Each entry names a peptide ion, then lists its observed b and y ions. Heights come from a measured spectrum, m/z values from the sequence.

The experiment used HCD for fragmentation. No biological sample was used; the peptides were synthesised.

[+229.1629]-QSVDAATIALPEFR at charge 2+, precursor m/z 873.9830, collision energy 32
[175.119,333] y1
[322.187,999] y2
[358.229,777] b1
[445.261,333] b2
[544.329,333] b3
[548.283,444] y4
[659.356,888] b4
[661.367,111] y5
[730.393,222] b5
[732.404,111] y6
[801.430,222] b6
[902.478,222] b7
[946.536,111] y8
[1015.562,111] b8
[1086.599,222] b9
[1088.610,444] y10
[1199.683,222] b10
[1203.637,111] y11
[1389.737,111] y13

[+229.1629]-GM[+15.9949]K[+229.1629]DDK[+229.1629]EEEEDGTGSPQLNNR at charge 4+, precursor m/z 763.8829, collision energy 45
[175.119,529] y1
[287.192,170] b1
[289.162,140] y2
[371.204,140] y6 2+
[403.205,320] y3
[511.273,40] b5 2+
[516.289,549] y4
[644.347,450] y5
[670.670,40] b11 3+
[741.400,999] y6
[828.432,190] y7
[846.414,50] b17 3+
[885.454,390] y8
[986.501,100] y9
[1016.493,110] y16 2+
[1043.523,819] y10
[1158.550,150] y11
[1287.592,90] y12
[1416.635,60] y13
[1545.678,50] y14

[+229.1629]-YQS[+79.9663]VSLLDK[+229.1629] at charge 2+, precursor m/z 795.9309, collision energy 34
[376.276,999] y1
[393.234,350] b1
[491.303,200] y2
[521.292,290] b2
[604.387,190] y3
[717.471,90] y4
[804.503,230] y5
[903.571,140] y6
[1215.586,50] b8